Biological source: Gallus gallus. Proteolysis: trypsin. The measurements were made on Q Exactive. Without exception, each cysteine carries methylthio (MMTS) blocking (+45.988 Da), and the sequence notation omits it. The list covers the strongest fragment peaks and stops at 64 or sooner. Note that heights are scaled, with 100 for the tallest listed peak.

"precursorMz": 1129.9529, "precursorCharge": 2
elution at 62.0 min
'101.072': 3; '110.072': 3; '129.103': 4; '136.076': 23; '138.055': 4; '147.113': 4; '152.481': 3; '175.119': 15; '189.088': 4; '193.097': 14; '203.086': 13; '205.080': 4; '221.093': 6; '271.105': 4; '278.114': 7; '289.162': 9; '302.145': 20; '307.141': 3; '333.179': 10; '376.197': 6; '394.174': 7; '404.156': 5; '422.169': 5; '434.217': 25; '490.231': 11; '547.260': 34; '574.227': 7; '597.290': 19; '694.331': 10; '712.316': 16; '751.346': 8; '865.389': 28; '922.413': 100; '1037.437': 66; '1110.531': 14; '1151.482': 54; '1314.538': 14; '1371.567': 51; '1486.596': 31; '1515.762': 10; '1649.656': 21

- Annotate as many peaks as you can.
  175.12 y1 +R
289.16 y3 +GG
376.20 y4 +S
490.23 y6 +GG
547.26 y7 +G
694.33 y8 +F
751.35 y9 +G
865.39 y11 +GG
922.41 y12 +G
1037.44 y13 +N(+0.98)
1151.48 y14 +N
1314.54 y15 +Y
1371.57 y16 +G
1486.60 y17 +D
1649.66 y18 +Y
221.09 b2 +GY
278.11 b3 +G
422.17 b5 +GS
404.16 b5-H2O
193.10 a2
394.17 a5
189.09 internal ST
136.08 immonium Y

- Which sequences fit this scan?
  GYGGSSTYDGYNN(+0.98)GGGGFGGGSGGR (prob. 0.99)

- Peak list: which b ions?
  b2, b3 and b5.

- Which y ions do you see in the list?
  y1, y3, y4, y6, y7, y8, y9, y11, y12, y13, y14, y15, y16, y17 and y18.

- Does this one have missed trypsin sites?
  There are none.

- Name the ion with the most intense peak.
  The ion y12 gives the peak at m/z 922.413; it corresponds to the last 12 residues (GGGGFGGGSGGR), charge 1+.